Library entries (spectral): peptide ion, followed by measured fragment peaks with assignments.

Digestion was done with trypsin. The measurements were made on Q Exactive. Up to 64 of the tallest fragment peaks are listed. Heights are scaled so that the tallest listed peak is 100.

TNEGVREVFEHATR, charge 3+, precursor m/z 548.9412
- (120.081 : 50) [imm(F)]
- (129.066 : 20)
- (129.102 : 100)
- (130.050 : 6)
- (130.087 : 7)
- (136.076 : 43)
- (141.066 : 7)
- (143.118 : 7)
- (147.113 : 8)
- (158.092 : 7) [y1-NH3]
- (159.076 : 12) [int. EG-CO]
- (171.077 : 13)
- (173.092 : 9) [int. AT]
- (175.119 : 39) [y1]
- (181.061 : 6)
- (182.081 : 6)
- (187.071 : 10) [int. EG]
- (198.088 : 9) [b2-H2O]
- (199.071 : 10) [b2-NH3]
- (201.087 : 6)
- (201.123 : 9)
- (209.105 : 10) [int. HA]
- (215.139 : 18)
- (216.098 : 27) [b2]
- (216.798 : 8)
- (226.155 : 8)
- (234.145 : 6)
- (240.134 : 10)
- (242.635 : 24) [y4^2]
- (244.093 : 6) [int. NE]
- (249.098 : 6) [int. EH-H2O]
- (251.103 : 6)
- (267.108 : 6) [int. EH]
- (271.104 : 9)
- (276.168 : 14) [y2]
- (279.097 : 6)
- (298.150 : 7) [y5-H2O^2]
- (347.203 : 43) [y3]
- (442.241 : 6) [int. EGVR]
- (467.237 : 7) [y4-NH3]
- (484.263 : 55) [y4]
- (502.272 : 7)
- (541.308 : 6)
- (564.284 : 7) [y9-NH3^2]
- (573.296 : 6)
- (601.343 : 19)
- (613.306 : 25) [y5]
- (650.840 : 33) [y11^2]
- (706.360 : 9) [y12-H2O^2]
- (706.854 : 10) [y12-NH3^2]
- (714.423 : 6)
- (715.359 : 34) [y12^2]
- (742.403 : 12)
- (755.369 : 6)
- (760.373 : 23) [y6]
- (763.866 : 8) [y13-NH3^2]
- (769.349 : 8) [b7-NH3]
- (772.377 : 22) [y13^2]
- (786.375 : 7) [b7]
- (800.347 : 10)
- (817.419 : 10)
- (859.448 : 8) [y7]
- (928.444 : 7)
- (988.490 : 8) [y8]
How sure: 99%

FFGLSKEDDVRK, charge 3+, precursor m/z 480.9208
- (120.081 : 100) [imm(F)]
- (129.102 : 37) [y1-H2O]
- (130.087 : 3) [y1-NH3]
- (136.076 : 12)
- (143.118 : 12) [int. GL-CO]
- (147.113 : 4) [y1]
- (171.113 : 6) [int. GL]
- (175.119 : 4)
- (186.123 : 3)
- (198.124 : 3) [int. SK-H2O]
- (199.108 : 1)
- (199.181 : 2)
- (201.123 : 4) [int. LS]
- (205.098 : 3) [int. FG]
- (215.139 : 3)
- (216.134 : 11) [int. SK]
- (217.079 : 2)
- (223.108 : 1)
- (226.118 : 1)
- (239.150 : 2)
- (240.134 : 3) [int. KE-H2O]
- (243.133 : 1)
- (249.160 : 3)
- (256.177 : 1) [int. VR]
- (258.146 : 2) [int. KE]
- (267.149 : 22) [a2]
- (274.187 : 17)
- (295.144 : 2) [b2]
- (352.167 : 1) [b3]
- (385.261 : 1)
- (389.212 : 2)
- (402.282 : 28) [y3]
- (436.733 : 1)
- (445.241 : 3) [y7^2]
- (488.757 : 6) [y8^2]
- (504.240 : 2)
- (509.762 : 3)
- (515.282 : 1)
- (517.311 : 5) [y4]
- (545.293 : 2) [y9^2]
- (570.336 : 5)
- (572.298 : 2)
- (573.282 : 4)
- (573.808 : 4) [y10^2]
- (575.219 : 2)
- (583.291 : 1)
- (590.315 : 2)
- (615.271 : 2)
- (632.338 : 7) [y5]
- (633.273 : 4)
- (647.343 : 2) [y11^2]
- (685.363 : 5)
- (708.350 : 3)
- (736.344 : 3)
- (743.368 : 3) [y6-H2O]
- (744.362 : 2)
- (745.339 : 3)
- (761.378 : 17) [y6]
- (786.436 : 1)
- (848.417 : 6)
- (889.473 : 4) [y7]
- (892.392 : 1)
- (958.497 : 1) [y8-H2O]
- (976.506 : 8) [y8]
How sure: 99%

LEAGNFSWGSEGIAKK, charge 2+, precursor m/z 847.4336
- (120.081 : 34) [imm(F)]
- (129.066 : 9) [int. AG]
- (129.102 : 100) [y1-H2O]
- (130.087 : 11) [y1-NH3]
- (136.076 : 17)
- (147.077 : 7)
- (147.113 : 20) [y1]
- (159.092 : 17) [imm(W)]
- (159.113 : 7)
- (169.097 : 9)
- (171.113 : 7) [int. GI]
- (172.071 : 13) [int. GN]
- (173.092 : 8) [int. EA-CO]
- (173.129 : 8)
- (175.119 : 11)
- (183.113 : 12)
- (185.092 : 7)
- (187.107 : 9)
- (197.128 : 12)
- (199.107 : 9)
- (200.139 : 28) [int. AK]
- (201.087 : 9) [int. EA]
- (201.123 : 9)
- (212.103 : 11)
- (213.086 : 9)
- (215.139 : 65) [a2]
- (217.080 : 7) [int. SE]
- (226.119 : 7)
- (227.103 : 13)
- (229.118 : 7)
- (240.134 : 12)
- (242.150 : 7) [int. GIA]
- (243.108 : 25) [int. AGN]
- (243.134 : 65) [b2]
- (258.108 : 7) [int. EAG]
- (262.119 : 8) [int. NF]
- (274.123 : 10)
- (275.208 : 20) [y2]
- (295.131 : 15)
- (296.126 : 16)
- (314.137 : 7)
- (314.174 : 7) [b3]
- (319.140 : 7) [int. GNF]
- (327.128 : 7)
- (331.125 : 8) [int. GSEG]
- (346.245 : 28) [y3]
- (354.139 : 7)
- (362.182 : 9)
- (390.175 : 10) [int. AGNF]
- (416.215 : 9)
- (440.213 : 12)
- (444.211 : 7)
- (460.182 : 7) [int. WGSE]
- (468.207 : 14) [b5-NH3]
- (501.204 : 8)
- (516.350 : 25) [y5]
- (587.290 : 7)
- (645.395 : 7) [y6]
- (732.429 : 12) [y7]
- (789.448 : 47) [y8]
- (975.529 : 29) [y9]
- (1062.558 : 44) [y10]
- (1209.625 : 14) [y11]
- (1380.682 : 8) [y13]
How sure: 99%